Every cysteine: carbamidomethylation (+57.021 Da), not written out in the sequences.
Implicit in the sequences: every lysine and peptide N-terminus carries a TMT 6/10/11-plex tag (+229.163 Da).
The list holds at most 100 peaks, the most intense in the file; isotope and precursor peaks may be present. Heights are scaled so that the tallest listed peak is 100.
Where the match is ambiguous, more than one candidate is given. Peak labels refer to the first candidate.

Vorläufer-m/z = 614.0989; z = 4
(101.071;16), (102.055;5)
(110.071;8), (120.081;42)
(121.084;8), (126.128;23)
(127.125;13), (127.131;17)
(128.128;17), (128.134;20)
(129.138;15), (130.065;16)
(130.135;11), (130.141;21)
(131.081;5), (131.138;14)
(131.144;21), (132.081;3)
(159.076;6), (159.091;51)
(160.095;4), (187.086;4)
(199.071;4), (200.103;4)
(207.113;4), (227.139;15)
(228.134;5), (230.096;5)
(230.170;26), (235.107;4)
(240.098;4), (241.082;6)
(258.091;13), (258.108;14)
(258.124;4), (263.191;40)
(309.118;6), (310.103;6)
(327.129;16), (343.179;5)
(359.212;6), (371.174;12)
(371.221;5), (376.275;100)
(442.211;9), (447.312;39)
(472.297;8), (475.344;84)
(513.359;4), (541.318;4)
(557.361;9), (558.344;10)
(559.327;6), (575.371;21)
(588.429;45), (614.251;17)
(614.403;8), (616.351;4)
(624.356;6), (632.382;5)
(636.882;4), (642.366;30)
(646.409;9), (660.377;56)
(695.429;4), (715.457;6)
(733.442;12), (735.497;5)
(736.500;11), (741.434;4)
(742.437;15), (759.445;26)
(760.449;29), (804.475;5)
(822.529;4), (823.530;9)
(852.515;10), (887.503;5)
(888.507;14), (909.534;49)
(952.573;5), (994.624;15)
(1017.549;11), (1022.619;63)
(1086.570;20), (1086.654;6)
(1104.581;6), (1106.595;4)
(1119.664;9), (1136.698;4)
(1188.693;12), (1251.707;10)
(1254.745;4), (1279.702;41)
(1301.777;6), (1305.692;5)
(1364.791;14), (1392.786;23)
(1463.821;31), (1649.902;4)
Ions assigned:
ion	m/z
y1 +K	376.275
y2 +A	447.312
y3 +Q	575.371
y4 +A	646.409
y5 +S	733.442
y6 +A	804.475
b3 +LAV	513.359
b5 +TT	715.457
b6 +H	852.515
b7 +G	909.534
b8 +L	1022.619
b9 +P	1119.664
b10 +C	1279.702
b11 +L	1392.786
b12 +A	1463.821
b13 +W	1649.902
y3-H2O	557.361
y3-NH3	558.344
a8	994.624
a10	1251.707
a11	1364.791
internal LPC	371.174
internal PCLA	442.211
imm(Q)	101.071
imm(H)	110.071
imm(W)	159.091
tag ion	230.170
reporter ion	126.128
reporter ion	127.125
reporter ion	127.131
reporter ion	128.128
reporter ion	128.134
reporter ion	129.138
reporter ion	130.135
reporter ion	130.141
reporter ion	131.138
reporter ion	131.144
imm(W) iso1	160.095
ID: LAVTTHGLPCLAWASAQAK
Probability: 99%
Mass error: -0.1 ppm | Intensity explained: 51% | Protein match: Prothrombin (F2, P00734) | Protein's organism: Homo sapiens | Precursor neutral mass: 2452.366 Da | Order taken from the database: L1-V3

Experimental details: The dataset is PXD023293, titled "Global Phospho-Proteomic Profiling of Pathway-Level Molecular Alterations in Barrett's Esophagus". Sample organism: Homo sapiens. Sample details: material: esophageal biopsy; multiplexed: Barrett's esophagus, paired adjacent normal and non-Barrett's control biopsies. The protease here was trypsin. The mass spectrometer used for acquisition was Q Exactive HF-X. Fragment m/z values are singly charged equivalents where a charge could be assigned, and as recorded otherwise.